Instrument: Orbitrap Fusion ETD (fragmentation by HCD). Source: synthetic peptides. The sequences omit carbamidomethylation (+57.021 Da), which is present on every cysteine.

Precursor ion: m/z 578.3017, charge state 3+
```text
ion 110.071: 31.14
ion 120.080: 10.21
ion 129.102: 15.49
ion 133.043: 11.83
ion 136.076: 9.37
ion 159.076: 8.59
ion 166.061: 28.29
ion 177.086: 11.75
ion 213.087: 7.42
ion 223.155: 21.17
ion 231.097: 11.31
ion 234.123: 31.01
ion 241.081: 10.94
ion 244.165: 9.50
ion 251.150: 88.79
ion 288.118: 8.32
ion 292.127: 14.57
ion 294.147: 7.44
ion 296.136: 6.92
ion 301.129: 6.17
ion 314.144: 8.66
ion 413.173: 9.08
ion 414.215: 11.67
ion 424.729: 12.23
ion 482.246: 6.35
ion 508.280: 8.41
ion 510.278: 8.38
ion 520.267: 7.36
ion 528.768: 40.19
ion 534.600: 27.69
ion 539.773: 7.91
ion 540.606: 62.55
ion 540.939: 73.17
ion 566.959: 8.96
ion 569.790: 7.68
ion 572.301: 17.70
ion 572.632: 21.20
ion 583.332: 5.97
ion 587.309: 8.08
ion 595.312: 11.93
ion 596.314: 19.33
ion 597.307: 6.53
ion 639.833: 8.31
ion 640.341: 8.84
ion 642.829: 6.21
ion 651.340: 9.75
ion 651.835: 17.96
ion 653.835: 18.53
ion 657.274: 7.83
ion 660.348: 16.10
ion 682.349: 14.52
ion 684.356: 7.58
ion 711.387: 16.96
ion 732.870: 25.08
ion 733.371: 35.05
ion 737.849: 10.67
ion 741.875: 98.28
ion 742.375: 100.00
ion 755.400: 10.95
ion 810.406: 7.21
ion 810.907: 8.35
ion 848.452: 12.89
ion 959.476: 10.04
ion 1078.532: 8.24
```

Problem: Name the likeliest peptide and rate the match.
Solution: LHYQLTEHQRIHTG [near certain, 99%]

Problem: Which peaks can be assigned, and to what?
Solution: immonium H = 110.071, immonium Y = 136.076, y2-H2O = 159.076, y2 = 177.086, TE-H2O internal = 213.087, a2 = 223.155, TE internal = 231.097, b2 = 251.150, YQ internal = 292.127, y3-H2O = 296.136, HY internal = 301.129, y3 = 314.144, b3 = 414.215, y7^2 = 424.729, y9^2 = 539.773, y13^3 = 540.606, y13^3+i = 540.939, parent-H2O^3 = 572.301, parent-NH3^3 = 572.632, y5 = 583.332, y10-H2O^2 = 587.309, y10^2 = 596.314, y11-H2O^2 = 651.340, y11-NH3^2 = 651.835, b10^2 = 653.835, y11^2 = 660.348, y6 = 711.387, y12-H2O^2 = 732.870, y12-NH3^2 = 733.371, y12^2 = 741.875, y12^2+i = 742.375, y13^2 = 810.406, y13^2+i = 810.907, y7 = 848.452, y8-H2O = 959.476, y9 = 1078.532